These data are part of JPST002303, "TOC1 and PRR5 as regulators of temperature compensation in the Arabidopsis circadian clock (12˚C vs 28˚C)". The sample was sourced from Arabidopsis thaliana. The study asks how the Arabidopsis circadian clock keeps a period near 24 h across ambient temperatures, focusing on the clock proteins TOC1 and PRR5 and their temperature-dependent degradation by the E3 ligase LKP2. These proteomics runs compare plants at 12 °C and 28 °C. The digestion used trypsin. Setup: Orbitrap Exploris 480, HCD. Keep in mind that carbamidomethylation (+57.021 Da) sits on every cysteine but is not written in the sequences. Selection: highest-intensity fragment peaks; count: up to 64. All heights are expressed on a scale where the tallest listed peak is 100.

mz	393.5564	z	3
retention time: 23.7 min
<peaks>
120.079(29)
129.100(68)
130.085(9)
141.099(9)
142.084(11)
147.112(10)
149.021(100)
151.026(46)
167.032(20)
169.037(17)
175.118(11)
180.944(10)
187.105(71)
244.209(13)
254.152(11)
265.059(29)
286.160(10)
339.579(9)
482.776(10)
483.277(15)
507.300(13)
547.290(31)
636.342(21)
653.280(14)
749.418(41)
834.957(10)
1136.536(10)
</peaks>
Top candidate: DVSKLEGFRK
Chance of being right: 0.99
PTMs: none
Molecular formula: C52H87N15O16
Matched intensity: 44%
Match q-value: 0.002
Assignments: immonium F at 120.08 | y1-H2O at 129.10 | y1-NH3 at 130.09 | y1 at 147.11 | a2 at 187.11 | y4²⁺ at 254.15 | y8²⁺ at 482.78 | y4 at 507.30 | y5 at 636.34 | y6 at 749.42